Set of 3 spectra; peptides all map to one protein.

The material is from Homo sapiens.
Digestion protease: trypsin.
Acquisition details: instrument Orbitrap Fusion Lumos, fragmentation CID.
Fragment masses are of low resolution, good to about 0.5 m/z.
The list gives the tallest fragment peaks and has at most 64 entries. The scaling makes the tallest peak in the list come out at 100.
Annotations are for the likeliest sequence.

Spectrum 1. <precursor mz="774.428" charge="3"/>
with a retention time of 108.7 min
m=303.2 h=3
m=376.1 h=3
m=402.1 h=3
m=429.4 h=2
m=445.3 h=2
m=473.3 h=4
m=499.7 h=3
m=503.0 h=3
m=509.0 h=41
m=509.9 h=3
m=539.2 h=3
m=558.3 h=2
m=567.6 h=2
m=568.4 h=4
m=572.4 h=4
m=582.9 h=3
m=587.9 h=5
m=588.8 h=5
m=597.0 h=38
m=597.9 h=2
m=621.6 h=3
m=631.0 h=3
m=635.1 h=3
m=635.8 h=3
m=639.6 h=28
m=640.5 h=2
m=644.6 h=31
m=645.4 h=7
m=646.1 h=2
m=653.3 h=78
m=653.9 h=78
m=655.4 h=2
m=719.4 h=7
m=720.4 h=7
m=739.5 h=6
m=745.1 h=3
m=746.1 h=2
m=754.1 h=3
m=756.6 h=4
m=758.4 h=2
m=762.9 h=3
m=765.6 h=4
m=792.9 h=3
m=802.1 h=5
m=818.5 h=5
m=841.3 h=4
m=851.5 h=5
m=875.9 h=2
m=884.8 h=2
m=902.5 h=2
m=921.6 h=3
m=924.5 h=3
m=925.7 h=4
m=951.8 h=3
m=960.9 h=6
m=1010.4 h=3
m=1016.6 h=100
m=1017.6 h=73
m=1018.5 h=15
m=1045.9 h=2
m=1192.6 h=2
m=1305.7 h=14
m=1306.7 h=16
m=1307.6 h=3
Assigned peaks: y3 at 303.2, y5 at 473.3, y10++ at 509.0, b8++ at 568.4, y6 at 572.4, b9++ at 597.0, b10-H2O++ at 644.6, b10++ at 653.3, y7 at 719.4, b13++ at 802.1, y8 at 818.5, y10 at 1016.6, y10 13C at 1017.6, b9 at 1192.6, b10 at 1305.7
Leading candidate: IK(+229.16)AEYEGDGIPTVFVAVAGR
Confidence: 99%

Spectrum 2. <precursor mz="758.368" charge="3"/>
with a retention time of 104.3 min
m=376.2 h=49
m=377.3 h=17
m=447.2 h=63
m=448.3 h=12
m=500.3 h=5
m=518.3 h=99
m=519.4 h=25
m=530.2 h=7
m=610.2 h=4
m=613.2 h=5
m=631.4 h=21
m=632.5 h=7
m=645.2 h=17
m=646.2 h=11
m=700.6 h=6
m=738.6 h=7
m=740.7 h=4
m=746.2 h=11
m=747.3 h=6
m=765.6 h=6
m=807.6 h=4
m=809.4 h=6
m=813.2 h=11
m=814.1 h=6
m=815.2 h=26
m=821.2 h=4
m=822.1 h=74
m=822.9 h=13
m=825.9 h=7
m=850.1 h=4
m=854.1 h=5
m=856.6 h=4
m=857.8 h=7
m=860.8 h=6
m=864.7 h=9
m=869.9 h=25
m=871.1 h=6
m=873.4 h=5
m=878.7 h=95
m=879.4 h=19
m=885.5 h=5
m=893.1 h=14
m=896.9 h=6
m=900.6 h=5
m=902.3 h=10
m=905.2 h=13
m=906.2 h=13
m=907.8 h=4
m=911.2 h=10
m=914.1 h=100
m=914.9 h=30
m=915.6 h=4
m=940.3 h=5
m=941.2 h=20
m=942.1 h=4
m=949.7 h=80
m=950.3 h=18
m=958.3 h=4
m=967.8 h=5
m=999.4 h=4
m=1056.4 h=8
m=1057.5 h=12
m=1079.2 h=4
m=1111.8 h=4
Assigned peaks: y1 at 376.2, y1 13C at 377.3, y2 at 447.2, y2 13C at 448.3, y3-H2O at 500.3, y3 at 518.3, y3 13C at 519.4, b5 at 530.2, y4 at 631.4, y4 13C at 632.5, b6 at 645.2, y12++ at 815.2, b14++ at 822.1, b15++ at 878.7, b16++ at 914.1, b17-H2O++ at 940.3, b17++ at 949.7, b9 at 1056.4
Leading candidate: DDANNDPQWSEEQLIAAK(+229.16)
Confidence: 99%

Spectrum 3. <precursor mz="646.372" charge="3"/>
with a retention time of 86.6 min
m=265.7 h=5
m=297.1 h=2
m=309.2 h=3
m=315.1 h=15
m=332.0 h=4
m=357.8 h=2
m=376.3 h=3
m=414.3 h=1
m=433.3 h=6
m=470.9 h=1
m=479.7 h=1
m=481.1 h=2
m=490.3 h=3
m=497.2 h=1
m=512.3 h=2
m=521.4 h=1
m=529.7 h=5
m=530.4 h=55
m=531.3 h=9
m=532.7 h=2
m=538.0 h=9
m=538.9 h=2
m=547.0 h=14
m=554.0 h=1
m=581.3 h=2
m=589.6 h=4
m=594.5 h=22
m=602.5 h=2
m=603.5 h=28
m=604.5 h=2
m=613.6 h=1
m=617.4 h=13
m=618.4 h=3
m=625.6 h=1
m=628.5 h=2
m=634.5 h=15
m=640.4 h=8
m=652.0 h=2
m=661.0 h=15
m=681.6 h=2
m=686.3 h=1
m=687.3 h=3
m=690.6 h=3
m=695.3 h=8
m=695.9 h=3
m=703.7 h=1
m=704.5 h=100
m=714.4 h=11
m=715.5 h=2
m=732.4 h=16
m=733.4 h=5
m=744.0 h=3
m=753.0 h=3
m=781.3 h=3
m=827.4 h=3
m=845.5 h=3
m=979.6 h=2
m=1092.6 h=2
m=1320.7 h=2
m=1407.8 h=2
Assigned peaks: y3++ at 265.7, y4++ at 309.2, y1 at 376.3, y2 at 433.3, b6++ at 490.3, y3-H2O at 512.3, y3 at 530.4, y3 13C at 531.3, b7-H2O++ at 538.0, b7++ at 547.0, b8-H2O++ at 594.5, b8++ at 603.5, y4 at 617.4, y4 13C at 618.4, prec-H2O+++ at 640.4, b9-H2O++ at 652.0, b9++ at 661.0, b4 at 687.3, b10++ at 704.5, y5-H2O at 714.4, y5-H2O 13C at 715.5, y5 at 732.4, y5 13C at 733.4, b11-H2O++ at 744.0, b11++ at 753.0, b12++ at 781.3, y6-H2O at 827.4, y6 at 845.5, b6 at 979.6, b7 at 1092.6, b9 at 1320.7, b10 at 1407.8
Leading candidate: TK(+229.16)EVYELLDSPGK(+229.16)
Confidence: 99%

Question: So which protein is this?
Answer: Bifunctional phosphoribosylaminoimidazole carboxylase/phosphoribosylaminoimidazole succinocarboxamide synthetase (PAICS, P22234).

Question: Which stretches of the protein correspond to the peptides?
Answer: TKEVYELLDSPGK (18-30), DDANNDPQWSEEQLIAAK (132-149), IKAEYEGDGIPTVFVAVAGR (312-331).

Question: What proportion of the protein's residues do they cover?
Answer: The peptides cover 51 of the 425 residues, i.e. 12%.